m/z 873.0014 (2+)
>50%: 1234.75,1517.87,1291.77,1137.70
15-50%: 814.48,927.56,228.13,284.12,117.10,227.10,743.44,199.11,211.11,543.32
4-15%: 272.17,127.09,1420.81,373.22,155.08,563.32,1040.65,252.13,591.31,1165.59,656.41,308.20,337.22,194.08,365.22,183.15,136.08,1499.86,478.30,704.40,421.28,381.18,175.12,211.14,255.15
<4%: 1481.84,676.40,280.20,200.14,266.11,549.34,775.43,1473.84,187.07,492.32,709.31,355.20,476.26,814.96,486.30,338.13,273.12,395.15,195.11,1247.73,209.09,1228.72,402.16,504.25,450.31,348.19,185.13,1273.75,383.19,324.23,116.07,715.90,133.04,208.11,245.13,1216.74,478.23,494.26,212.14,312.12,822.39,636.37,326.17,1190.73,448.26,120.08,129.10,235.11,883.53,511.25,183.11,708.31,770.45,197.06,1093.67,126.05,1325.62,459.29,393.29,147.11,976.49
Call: VQPEGPPILASLGLTPR
Probability correct: 99%
Modified residues: none
Chemical formula: C79H133N21O23
Calculated monoisotopic mass: 1743.9883 Da
Share of listed intensity explained: 81%
Bonds covered: 15 of 16
Precursor neutral mass: 1743.988 Da
Order not shown by the fragments: V1-Q2
Matched peaks:
| m/z | ion |
|---|---|
| 127.09 | GP-28 internal |
| 155.08 | GP internal |
| 175.12 | y1 |
| 183.15 | PI-28 internal |
| 185.13 | LA internal |
| 187.07 | EG internal |
| 195.11 | PP internal |
| 199.11 | TP internal |
| 200.14 | a2 |
| 209.09 | PE-18 internal |
| 211.11 | b2-17 |
| 211.14 | PI internal |
| 227.10 | PE internal |
| 228.13 | b2 |
| 252.13 | GPP internal |
| 255.15 | y2-17 |
| 266.11 | PEG-18 internal |
| 272.17 | y2 |
| 284.12 | PEG internal |
| 308.20 | PPI internal |
| 324.23 | PIL internal |
| 365.22 | GPPI internal |
| 373.22 | y3 |
| 381.18 | PEGP internal |
| 421.28 | PPIL internal |
| 478.23 | PEGPP internal |
| 486.30 | y4 |
| 492.32 | PPILA internal |
| 511.25 | b5 |
| 543.32 | y5 |
| 591.31 | PEGPPI internal |
| 656.41 | y6 |
| 743.44 | y7 |
| 814.48 | y8 |
| 927.56 | y9 |
| 1040.65 | y10 |
| 1137.70 | y11 |
| 1216.74 | y12-18 |
| 1234.75 | y12 |
| 1273.75 | y13-18 |
| 1291.77 | y13 |
| 1420.81 | y14 |
| 1473.84 | b15 |
| 1499.86 | y15-18 |
| 1517.87 | y15 |

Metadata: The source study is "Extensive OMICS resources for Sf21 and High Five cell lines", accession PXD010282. Species listed for the study: Spodoptera frugiperda and Trichoplusia ni. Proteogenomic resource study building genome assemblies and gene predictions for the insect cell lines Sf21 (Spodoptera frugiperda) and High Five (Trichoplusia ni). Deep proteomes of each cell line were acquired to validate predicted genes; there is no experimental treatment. Experimental condition: strain: Sf21; material: cells; extract: tryptic peptides, high pH reversed-phase prefractionated; method: MaxQuant Andromeda peak list, HCD FTMS. Cleavage enzyme: trypsin. Fragment peaks have been charge-reduced to 1+ wherever their charge could be determined.